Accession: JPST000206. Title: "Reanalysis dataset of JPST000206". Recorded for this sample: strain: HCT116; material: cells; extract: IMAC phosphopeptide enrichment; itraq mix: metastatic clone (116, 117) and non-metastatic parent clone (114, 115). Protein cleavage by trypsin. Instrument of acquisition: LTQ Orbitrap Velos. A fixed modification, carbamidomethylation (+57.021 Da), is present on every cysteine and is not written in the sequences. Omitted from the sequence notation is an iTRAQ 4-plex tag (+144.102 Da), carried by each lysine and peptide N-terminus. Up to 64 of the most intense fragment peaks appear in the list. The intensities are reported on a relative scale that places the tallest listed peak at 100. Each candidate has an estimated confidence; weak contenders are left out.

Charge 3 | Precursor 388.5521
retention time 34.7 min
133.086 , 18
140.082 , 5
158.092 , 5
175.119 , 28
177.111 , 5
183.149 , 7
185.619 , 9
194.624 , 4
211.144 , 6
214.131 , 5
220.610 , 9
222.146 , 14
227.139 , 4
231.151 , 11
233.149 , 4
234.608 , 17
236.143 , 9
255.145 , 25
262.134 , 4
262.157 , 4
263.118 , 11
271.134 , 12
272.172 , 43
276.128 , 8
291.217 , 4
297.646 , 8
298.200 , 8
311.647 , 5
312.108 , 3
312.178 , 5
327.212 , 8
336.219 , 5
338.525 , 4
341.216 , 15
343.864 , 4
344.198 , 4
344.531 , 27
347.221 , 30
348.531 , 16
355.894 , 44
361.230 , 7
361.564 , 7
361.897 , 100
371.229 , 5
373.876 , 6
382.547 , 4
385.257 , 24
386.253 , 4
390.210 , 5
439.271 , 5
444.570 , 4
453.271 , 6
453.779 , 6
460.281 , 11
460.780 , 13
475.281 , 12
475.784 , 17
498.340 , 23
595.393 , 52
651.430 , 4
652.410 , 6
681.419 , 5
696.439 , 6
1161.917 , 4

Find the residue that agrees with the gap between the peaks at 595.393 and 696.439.
The residue matching the gap of 101.046 is threonine (T), residue mass 101.048.

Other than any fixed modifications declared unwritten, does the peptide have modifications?
Yes: phosphorylation on S1.

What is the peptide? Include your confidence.
S(+79.97)RTPLLPR 0.90 / SRT(+79.97)PLLPR 0.05
Too few site-determining ions to place the modification firmly.

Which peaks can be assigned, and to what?
mz,ion
175.12,y1
272.17,y2
385.26,y3
498.34,y4
595.39,y5
298.20,y5++
696.44,y6
312.11,b1
234.61,b2++
158.09,y1-NH3
255.15,y2-NH3
185.62,b2-H3PO4++
236.14,b3-H3PO4++
276.13,b3-H2O++
681.42,b5-H3PO4
341.22,b5-H3PO4++
355.89,p-H3PO4+++
382.55,p-H2O+++
183.15,int(PL-CO)
211.14,int(PL)

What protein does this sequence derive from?
Serine/arginine repetitive matrix protein 2 (SRRM2, Q9UQ35), residues 2032 to 2039.

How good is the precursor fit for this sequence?
Error in ppm: -0.1 (calculated m/z 388.5521).

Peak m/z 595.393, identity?
The peak at m/z 595.393 belongs to y5, i.e. the last 5 residues (PLLPR), charge 1+.

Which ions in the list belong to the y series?
y1, y2, y3, y4, y5 and y6.